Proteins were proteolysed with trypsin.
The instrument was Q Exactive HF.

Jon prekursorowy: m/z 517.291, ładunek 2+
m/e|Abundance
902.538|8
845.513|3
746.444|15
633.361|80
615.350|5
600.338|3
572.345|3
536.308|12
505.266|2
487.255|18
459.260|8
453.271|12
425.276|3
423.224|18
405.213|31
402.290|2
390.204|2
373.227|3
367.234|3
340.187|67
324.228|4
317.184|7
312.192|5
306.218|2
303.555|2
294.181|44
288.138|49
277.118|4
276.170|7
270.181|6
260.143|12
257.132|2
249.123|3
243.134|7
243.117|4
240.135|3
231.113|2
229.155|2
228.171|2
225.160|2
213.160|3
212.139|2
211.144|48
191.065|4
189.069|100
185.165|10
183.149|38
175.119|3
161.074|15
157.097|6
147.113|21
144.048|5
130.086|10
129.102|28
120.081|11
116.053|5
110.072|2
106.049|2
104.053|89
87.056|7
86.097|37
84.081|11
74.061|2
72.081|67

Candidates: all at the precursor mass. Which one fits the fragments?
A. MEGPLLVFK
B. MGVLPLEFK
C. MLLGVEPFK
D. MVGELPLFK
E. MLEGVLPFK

Candidate B. Count the b and y ions that match: 3 for A, 11 for B, 3 for C, 6 for D and 3 for E.

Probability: 0.99
Peak annotations:
- V immonium, 72.081
- K-NH3 immonium, 84.081
- L/I immonium, 86.097
- M immonium, 104.053
- F immonium, 120.081
- y1-H2O+, 129.102
- y1-NH3+, 130.086
- y1+, 147.113
- internal-GV, 157.097
- a2+, 161.074
- internal-LP-CO, 183.149
- internal-VL-CO, 185.165
- b2+, 189.069
- internal-LP, 211.144
- internal-VL, 213.160
- internal-LE, 243.134
- internal-EF-CO, 249.123
- a3+, 260.143
- internal-GVL, 270.181
- y2-H2O+, 276.170
- internal-EF, 277.118
- b3+, 288.138
- y2+, 294.181
- y5++, 317.184
- internal-LPL, 324.228
- internal-PLE, 340.187
- internal-GVLP, 367.234
- internal-LEF, 390.204
- y3-H2O+, 405.213
- y3+, 423.224
- internal-LPLE, 453.271
- internal-PLEF, 487.255
- y4+, 536.308
- y5-H2O+, 615.350
- y5+, 633.361
- y6+, 746.444
- y7+, 845.513
- y8+, 902.538